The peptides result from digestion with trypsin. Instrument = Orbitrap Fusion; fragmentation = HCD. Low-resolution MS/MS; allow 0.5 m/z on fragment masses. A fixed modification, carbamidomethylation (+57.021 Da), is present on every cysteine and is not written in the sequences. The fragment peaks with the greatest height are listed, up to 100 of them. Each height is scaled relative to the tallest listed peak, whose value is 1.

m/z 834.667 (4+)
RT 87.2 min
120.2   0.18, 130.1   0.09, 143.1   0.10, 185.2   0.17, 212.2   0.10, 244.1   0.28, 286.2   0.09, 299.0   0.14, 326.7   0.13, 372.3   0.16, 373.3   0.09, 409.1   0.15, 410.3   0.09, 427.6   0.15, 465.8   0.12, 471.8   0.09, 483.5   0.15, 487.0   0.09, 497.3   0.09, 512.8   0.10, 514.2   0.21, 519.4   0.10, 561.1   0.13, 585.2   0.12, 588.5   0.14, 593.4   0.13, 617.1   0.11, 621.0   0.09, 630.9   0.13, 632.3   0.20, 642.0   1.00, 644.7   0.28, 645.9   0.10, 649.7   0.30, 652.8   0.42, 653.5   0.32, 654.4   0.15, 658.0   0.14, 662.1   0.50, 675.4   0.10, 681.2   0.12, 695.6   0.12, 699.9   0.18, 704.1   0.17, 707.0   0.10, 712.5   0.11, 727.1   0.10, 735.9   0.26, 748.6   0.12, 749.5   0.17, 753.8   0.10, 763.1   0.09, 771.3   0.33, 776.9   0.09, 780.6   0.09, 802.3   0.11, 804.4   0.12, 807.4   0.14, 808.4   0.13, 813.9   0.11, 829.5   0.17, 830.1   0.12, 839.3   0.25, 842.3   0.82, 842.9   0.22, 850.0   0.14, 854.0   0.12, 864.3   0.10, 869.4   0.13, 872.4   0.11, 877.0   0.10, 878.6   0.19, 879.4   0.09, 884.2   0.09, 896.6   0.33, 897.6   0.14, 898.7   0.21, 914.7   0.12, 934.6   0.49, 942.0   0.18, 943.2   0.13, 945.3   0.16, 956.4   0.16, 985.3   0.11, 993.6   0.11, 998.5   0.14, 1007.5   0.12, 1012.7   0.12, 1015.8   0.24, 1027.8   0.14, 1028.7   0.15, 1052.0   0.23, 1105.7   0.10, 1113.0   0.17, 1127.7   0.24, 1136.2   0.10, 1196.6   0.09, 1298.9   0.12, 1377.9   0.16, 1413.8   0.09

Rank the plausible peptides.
{"M(ox)YIHTSFPNNTFALGLDDPGTILWQDKPK": "secure, 98%"}

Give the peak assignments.
  120.2 Imm-F
  244.1 y2
  372.3 y3
  497.3 b8²⁺
  561.1 b4
  642.0 y11²⁺
  662.1 b5 or b11²⁺
  771.3 b13²⁺
  842.3 y15²⁺
  898.7 y16²⁺
  1007.5 y18²⁺

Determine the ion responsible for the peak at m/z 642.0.
Identity of m/z 642.0: y11²⁺ - the last 11 residues (PGTILWQDKPK), charge 2+.